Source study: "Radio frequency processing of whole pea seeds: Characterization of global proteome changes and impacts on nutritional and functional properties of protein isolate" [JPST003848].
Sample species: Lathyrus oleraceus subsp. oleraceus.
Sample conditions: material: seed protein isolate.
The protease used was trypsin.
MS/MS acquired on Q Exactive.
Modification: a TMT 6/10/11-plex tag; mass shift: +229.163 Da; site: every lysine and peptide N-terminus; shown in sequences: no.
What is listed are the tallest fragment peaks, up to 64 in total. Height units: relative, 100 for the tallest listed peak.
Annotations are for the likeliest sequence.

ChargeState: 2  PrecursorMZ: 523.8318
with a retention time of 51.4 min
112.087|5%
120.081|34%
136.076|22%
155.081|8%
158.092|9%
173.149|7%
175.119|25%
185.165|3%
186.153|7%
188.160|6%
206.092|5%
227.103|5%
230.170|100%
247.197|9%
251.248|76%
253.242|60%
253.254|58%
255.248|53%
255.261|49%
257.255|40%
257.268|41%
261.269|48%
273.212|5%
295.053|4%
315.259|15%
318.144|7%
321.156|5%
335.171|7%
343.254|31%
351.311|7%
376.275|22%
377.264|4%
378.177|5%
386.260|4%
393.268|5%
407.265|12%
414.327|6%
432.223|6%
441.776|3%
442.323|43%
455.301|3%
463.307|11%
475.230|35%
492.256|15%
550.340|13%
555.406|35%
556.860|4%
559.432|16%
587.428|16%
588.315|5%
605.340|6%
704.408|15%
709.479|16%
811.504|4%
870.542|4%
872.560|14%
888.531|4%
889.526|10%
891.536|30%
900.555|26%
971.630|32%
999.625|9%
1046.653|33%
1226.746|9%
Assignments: 175.119 y(1) +R | 492.256 y(4) +PGY | 605.340 y(5) +L | 704.408 y(6) +V | 343.254 b(1) +I | 442.323 b(2) +V | 555.406 b(3) +L | 709.479 b(5) +PG | 158.092 y(1)-NH3 | 321.156 y(2)-NH3 | 378.177 y(3)-NH3 | 475.230 y(4)-NH3 | 588.315 y(5)-NH3 | 315.259 a(1) | 414.327 a(2) | 1046.653 parent | 318.144 int(PGY) | 112.087 imm R-NH3 | 136.076 imm Y | 230.170 tag ion
Top candidate: IVLPGYR [near certain, 99%]
Modified residues: only the fixed ones
Calculated monoisotopic mass: 1045.6487 Da
Matched intensity: 35%
Bonds covered: 5 of 6
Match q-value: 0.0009
Source protein: Signal peptidase complex subunit 3 (KIW84_055731, A0A9D4WYY2)
Protein positions: 155-161
Neutral mass: 1045.649 Da
Residues the ladder does not order: P4-G5